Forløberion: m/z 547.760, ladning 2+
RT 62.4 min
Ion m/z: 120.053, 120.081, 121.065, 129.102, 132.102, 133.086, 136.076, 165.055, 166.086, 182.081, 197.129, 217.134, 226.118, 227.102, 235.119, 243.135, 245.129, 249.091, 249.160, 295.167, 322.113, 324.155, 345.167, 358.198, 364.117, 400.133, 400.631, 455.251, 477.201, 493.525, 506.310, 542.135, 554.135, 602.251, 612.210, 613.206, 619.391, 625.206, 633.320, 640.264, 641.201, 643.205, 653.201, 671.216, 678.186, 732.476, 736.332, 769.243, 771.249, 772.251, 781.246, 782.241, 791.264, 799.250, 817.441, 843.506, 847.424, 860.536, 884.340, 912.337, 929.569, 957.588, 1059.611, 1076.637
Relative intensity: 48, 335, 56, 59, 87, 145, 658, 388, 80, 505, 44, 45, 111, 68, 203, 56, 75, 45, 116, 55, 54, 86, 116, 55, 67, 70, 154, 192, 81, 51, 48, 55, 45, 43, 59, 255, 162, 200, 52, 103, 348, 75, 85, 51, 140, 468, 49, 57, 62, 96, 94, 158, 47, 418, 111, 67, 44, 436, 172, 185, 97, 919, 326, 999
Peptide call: M[+15.9949]TDLYPPEL, 90%
Calculated mass: 1093.5002 Da | Backbone bonds with an ion: 6 of 8 | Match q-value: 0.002 | Source protein: Surfeit locus protein 2 (SURF2, Q15527) | Location: 167-175 | Organism: Homo sapiens | Order taken from the database: M1-T2, P7-E8
Peak identities:
132.102 y1
136.076 imm Y
243.135 y2-18
249.091 b2
358.198 y3
364.117 b3
455.251 y4
477.201 b4
640.264 b5
Probable co-eluting peptide: HPQIIIRAF/2 at m/z 547.83, with y1 166.086, b2 235.119, y4 506.310, y5 619.391, y6 732.476, y7 860.536, b8 929.569, y8 957.588

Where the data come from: Origin (species): Homo sapiens. Recorded for this sample: strain: C1R.B*35:01; material: B-lymphoblastoid cells; genotype: transfected with HLA-B*35:01; treatment: uninfected; extract: HLA class I peptides immunopurified with W6/32 antibody; fraction: pool 4. Protease treatment was omitted before the peptides were measured. The spectra were recorded on Q Exactive.